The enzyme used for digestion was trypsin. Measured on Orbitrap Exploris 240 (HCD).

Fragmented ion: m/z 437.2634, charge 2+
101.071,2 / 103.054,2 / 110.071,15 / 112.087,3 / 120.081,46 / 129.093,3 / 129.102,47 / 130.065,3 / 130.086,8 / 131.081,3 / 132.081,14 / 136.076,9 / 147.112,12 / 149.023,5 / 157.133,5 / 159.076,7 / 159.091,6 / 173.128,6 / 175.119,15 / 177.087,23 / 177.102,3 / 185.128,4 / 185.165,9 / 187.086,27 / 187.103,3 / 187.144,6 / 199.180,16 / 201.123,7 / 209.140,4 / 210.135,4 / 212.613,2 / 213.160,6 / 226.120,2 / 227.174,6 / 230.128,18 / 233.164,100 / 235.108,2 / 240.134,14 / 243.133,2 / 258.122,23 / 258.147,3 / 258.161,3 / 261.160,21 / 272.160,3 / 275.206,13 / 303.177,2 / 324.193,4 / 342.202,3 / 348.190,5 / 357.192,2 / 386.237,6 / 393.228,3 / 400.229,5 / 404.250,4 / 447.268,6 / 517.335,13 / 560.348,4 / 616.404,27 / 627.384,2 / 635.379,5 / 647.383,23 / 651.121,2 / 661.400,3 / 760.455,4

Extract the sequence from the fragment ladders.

The neutral mass of the precursor (m/z 437.2634, 2+) is 872.512 Da.

y series, C-terminal residue first, counted from water plus a proton (19.018):
y1 147.112: +128.094 = K
y2 275.206: +128.094 = K
y3 404.250: +129.044 = E
y4 517.335: +113.085 = L/I
y5 616.404: +99.069 = V
MH+ - last y ion: 257.12 = a gap that could be A + W, or E + Q

Beginning at a proton (1.007), read the b ions from the N-terminus:
b2 258.122: +257.115 = a gap that could be A + W, or E + Q
b3 357.192: +99.070 = V

Combined: {257.115}VLEKK. These steps give only the mass of each gap. Any L could be I.

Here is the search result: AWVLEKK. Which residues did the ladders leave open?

257.115 = AW (calculated 257.116)
Whole peptide: calculated 872.512 Da, measured 872.512.

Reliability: almost certain
Identified fragments: y1-H2O 129.102; y5 616.404; b2 258.122; a2 230.128; y2 275.206; y4 517.335; y1 147.112; y1-NH3 130.086; imm W 159.091; y3-H2O 386.237; internal VLE-H2O 324.193; y3 404.250; y6-NH3 2+ 393.228; internal VLE 342.202; b3 357.192